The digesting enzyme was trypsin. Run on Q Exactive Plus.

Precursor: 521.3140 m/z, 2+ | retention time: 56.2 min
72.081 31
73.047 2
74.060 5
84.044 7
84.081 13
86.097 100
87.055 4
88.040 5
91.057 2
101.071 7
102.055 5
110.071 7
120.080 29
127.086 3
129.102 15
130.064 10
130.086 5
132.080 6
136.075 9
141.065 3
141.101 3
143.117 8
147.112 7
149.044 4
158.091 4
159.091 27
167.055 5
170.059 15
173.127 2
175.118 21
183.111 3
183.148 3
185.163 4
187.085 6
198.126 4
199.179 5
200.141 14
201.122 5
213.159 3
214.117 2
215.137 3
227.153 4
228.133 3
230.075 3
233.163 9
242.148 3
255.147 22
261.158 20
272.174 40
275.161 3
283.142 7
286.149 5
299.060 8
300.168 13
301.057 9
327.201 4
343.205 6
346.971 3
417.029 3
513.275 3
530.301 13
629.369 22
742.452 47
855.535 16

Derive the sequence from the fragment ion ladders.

The uncharged mass of the precursor at m/z 521.3140 (2+) is 1040.613 Da.

y ladder (C-terminus first), start = water + proton (19.018):
y1 175.118: +156.100 = R
y(n) 530.301: +355.183 = a gap of unknown composition
y(n) 629.369: +99.068 = V
y(n) 742.452: +113.083 = L/I
y(n) 855.535: +113.083 = L/I
Last y ion to whole peptide (MH+): 186.09 = W

Putting the steps together: WLLV{355.183}R. This is not a full sequence. Each L may be isoleucine.

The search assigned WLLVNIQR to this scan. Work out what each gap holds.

NIQ accounts for the 355.183 gap (calc. 355.186).
The peptide's calculated mass is 1040.613 Da.

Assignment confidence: confident, 99%
Identified fragments:
imm. L/I 86.097
y6 742.452
a2 272.174
imm. V 72.081
imm. W 159.091
y5 629.369
y1 175.118
y7 855.535
b2 300.168
y4 530.301
imm. Q-NH3 84.044
imm. Q 101.071
y2-NH3 286.149
internal-LVN 327.201
internal-LV-CO 185.163
imm. N 87.055
y1-NH3 158.091
internal-LV 213.159
internal-IQ 242.148
y4-NH3 513.275
internal-NI 228.133
internal-VN 214.117